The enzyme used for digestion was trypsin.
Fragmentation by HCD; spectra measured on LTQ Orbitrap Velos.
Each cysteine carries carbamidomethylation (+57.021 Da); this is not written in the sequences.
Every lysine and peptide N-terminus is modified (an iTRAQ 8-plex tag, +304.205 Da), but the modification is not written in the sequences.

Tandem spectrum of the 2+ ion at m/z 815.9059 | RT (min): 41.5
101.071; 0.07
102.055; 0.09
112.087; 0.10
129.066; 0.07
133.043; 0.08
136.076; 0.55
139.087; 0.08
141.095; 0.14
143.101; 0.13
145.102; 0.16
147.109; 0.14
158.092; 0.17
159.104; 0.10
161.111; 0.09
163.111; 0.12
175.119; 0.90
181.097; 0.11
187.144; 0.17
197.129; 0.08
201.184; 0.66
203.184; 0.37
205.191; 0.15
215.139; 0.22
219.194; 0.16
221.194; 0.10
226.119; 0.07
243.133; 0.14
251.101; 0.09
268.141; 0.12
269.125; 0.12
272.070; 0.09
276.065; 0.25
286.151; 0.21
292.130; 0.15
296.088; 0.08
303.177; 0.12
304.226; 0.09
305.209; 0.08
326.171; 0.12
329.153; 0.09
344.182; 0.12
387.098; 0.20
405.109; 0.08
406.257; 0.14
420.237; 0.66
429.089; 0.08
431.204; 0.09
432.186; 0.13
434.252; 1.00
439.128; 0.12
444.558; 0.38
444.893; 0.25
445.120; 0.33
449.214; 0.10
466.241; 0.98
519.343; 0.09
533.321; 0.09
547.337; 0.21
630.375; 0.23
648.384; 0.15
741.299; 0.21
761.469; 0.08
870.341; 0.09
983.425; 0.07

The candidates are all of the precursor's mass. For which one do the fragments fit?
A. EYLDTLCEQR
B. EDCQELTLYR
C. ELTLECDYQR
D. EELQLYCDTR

Option C, ELTLECDYQR. The counts of b and y ions that match are 3 for A, 2 for B, 10 for C and 2 for D.

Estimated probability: 0.99
Marked peaks:
175.12,y1
303.18,y2
466.24,y3
741.30,y5
870.34,y6
983.43,y7
434.25,b1
547.34,b2
648.38,b3
761.47,b4
158.09,y1-17
286.15,y2-17
449.21,y3-17
630.38,b3-18
406.26,a1
519.34,a2
187.14,int LT-28
197.13,int LT-18
215.14,int LT
243.13,int LE
276.07,int CD
292.13,int YQ
326.17,int TLE-18
344.18,int TLE
387.10,int ECD-18
405.11,int ECD
439.13,int CDY
101.07,imm Q
102.06,imm E
112.09,imm R-17
133.04,imm C(cam)
136.08,imm Y
305.21,intact tag